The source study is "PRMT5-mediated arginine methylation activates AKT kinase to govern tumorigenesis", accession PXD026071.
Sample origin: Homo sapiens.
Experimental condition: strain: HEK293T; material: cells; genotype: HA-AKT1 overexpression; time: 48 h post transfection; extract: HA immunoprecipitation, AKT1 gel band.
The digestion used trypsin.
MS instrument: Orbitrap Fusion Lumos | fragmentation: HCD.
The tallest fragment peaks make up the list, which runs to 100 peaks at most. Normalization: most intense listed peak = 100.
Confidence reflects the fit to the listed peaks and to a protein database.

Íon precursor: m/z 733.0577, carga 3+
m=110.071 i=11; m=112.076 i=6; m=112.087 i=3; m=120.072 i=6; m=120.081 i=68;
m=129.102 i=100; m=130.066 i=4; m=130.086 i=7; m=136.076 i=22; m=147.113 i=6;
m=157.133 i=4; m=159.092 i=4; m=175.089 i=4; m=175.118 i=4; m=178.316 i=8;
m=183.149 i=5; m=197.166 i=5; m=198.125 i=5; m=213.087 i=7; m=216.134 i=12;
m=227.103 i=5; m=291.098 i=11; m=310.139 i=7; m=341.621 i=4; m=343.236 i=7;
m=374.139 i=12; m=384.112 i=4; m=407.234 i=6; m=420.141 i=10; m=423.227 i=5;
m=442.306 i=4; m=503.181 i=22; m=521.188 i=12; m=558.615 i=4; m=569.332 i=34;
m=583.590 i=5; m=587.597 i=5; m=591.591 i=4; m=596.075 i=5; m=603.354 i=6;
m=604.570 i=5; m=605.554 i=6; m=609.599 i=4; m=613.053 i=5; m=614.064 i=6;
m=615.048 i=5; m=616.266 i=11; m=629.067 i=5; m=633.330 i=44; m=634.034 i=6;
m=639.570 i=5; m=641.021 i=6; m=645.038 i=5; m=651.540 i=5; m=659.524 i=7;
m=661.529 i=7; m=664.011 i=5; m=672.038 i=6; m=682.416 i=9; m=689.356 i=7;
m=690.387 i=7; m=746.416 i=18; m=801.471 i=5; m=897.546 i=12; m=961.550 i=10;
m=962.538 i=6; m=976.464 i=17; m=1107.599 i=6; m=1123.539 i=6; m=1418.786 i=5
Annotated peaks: y1 +K 147.113; y3 +M[Oxidation]L 407.234; y5 +PE 633.330; y6 +L 746.416; y8 +SK 961.550; b2 +[Formyl]-DF 291.098; b3 +E 420.141; b4 +T 521.188; b8 976.464; b9 +F 1123.539; y1-H2O 129.102; y1-NH3 130.086; y3-CH4SO 343.236; y5-CH4SO 569.332; y6-CH4SO 682.416; y8-CH4SO 897.546; b4-H2O 503.181; b5-H2O 616.266; internal-PEM[Oxidation] 374.139; internal-TLKV 442.306; Imm-F 120.081
Possible sequences:
1. [Formyl]-DFETLKVDFLSKLPEM[Oxidation]LK: 0.85
Modifications: formylation on the N-terminus and oxidation on M16
Chemical formula: C101H161N21O31S
Monoisotopic mass: 2196.1388 Da
Precursor mass error: +5.7 ppm
Share of listed intensity explained: 60%
Taxon: Schistosoma japonicum
Observed mass: 2196.151 Da